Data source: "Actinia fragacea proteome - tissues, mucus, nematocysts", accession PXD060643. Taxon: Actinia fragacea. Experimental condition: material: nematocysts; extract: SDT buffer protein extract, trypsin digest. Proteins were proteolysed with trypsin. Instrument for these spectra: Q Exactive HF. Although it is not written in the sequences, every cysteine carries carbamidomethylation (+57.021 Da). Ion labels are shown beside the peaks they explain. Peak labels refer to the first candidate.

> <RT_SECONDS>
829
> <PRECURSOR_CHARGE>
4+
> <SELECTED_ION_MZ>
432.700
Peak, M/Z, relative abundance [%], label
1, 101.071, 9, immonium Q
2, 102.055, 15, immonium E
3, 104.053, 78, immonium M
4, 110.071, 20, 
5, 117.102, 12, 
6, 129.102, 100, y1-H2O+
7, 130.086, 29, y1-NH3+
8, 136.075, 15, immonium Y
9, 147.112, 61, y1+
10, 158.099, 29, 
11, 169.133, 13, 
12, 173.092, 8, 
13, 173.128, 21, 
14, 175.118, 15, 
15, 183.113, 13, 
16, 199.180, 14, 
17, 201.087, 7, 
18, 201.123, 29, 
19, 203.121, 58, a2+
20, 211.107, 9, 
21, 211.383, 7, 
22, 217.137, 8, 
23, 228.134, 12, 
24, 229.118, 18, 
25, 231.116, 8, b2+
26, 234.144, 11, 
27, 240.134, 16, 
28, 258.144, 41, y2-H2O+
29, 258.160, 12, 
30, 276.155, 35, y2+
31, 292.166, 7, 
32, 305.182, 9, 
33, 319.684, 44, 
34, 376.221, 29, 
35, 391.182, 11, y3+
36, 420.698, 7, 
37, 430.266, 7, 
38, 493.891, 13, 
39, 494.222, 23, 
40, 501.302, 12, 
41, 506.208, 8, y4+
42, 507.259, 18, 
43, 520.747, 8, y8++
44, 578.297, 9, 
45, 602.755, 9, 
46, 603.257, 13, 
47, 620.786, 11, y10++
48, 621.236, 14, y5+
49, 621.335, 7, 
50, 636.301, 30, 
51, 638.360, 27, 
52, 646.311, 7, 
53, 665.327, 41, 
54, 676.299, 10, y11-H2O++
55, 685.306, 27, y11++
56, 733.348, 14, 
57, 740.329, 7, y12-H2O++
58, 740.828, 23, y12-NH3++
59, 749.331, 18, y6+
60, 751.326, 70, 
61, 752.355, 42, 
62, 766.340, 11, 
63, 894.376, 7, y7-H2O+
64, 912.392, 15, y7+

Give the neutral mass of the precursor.
1726.771 Da = 4 × (m/z − 1.00728).

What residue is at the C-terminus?
Lysine, symbol K.

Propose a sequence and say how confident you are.
1. MVQEAEKYKDDDEK (very high)